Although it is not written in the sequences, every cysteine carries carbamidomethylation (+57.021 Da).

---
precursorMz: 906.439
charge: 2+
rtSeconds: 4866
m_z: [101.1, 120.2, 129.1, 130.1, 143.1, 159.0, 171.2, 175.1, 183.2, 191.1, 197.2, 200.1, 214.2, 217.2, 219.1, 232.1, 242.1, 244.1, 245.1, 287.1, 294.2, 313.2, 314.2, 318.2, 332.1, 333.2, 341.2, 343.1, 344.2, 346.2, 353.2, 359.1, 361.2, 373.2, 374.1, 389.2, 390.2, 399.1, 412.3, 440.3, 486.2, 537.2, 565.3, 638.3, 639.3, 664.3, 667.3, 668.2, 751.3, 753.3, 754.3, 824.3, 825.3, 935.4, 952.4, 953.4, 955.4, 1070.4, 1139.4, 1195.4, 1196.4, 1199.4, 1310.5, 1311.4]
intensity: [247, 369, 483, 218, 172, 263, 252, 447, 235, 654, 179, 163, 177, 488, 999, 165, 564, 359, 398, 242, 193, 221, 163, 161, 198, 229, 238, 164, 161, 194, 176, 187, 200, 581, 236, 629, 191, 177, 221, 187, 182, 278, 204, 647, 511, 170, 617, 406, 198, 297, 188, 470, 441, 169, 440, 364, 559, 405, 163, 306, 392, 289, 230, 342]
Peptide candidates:
1. AFIGIDGWQADTGFTGR - 0.99
Modified residues: none | Theoretical neutral mass: 1810.8638 Da | Intensity explained: 38% | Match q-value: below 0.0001 | Observed mass: 1810.863 Da
Labelled peaks:
imm. F: 120.2
imm. W: 159.0
y1: 175.1
a2: 191.1
y2-H2O: 214.2
b2: 219.1
y2: 232.1
b3: 332.1
y3: 333.2
a4: 361.2
b4: 389.2
b4 isotope: 390.2
y5: 537.2
y6: 638.3
y7: 753.3
y7 isotope: 754.3
y8: 824.3
y9-NH3: 935.4
y9: 952.4
y11: 1195.4
y12: 1310.5

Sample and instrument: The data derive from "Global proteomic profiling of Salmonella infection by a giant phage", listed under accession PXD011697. Biological source: Salmonella phage SPN3US. The sample: material: cells; medium: M9CA medium with glucose. Proteins were digested with trypsin. These spectra were measured on Orbitrap Fusion Lumos. Fragment m/z values are accurate only to about 0.5.